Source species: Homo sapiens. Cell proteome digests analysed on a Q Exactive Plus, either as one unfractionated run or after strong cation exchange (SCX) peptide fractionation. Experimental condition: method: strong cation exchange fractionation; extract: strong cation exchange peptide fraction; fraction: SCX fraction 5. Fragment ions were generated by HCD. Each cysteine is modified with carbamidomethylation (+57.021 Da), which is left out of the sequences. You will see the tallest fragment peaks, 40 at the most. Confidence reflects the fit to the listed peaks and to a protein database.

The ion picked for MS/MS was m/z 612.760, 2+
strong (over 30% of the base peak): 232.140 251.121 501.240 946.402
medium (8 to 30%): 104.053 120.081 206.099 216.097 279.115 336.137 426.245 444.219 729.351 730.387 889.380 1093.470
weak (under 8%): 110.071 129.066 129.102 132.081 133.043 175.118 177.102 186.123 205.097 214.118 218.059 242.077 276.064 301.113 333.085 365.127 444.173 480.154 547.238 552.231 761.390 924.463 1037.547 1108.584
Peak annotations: y1 +R at 175.118; y2 +G at 232.140; y4 +PD at 444.219; y5 +G at 501.240; y5++ at 251.121; y7 +DL at 729.351; y8 +C at 889.380; y9 +G at 946.402; y10 +F at 1093.470; y10++ at 547.238; b2 +MF at 279.115; b3 +G at 336.137; int. FG-CO at 177.102; int. FG at 205.097; int. GC at 218.059; int. CD at 276.064; int. GCD at 333.085; int. FGC at 365.127; int. FGCD at 480.154; M immonium at 104.053; F immonium at 120.081; C(cam) immonium at 133.043
Suggested sequence: MFGCDLGPDGR (very high, 99%)
Modified residues: only the fixed ones; Calculated monoisotopic mass: 1223.5063 Da; Bonds covered: 8 of 10; Residues the ladder does not order: D5-L6, P8-D9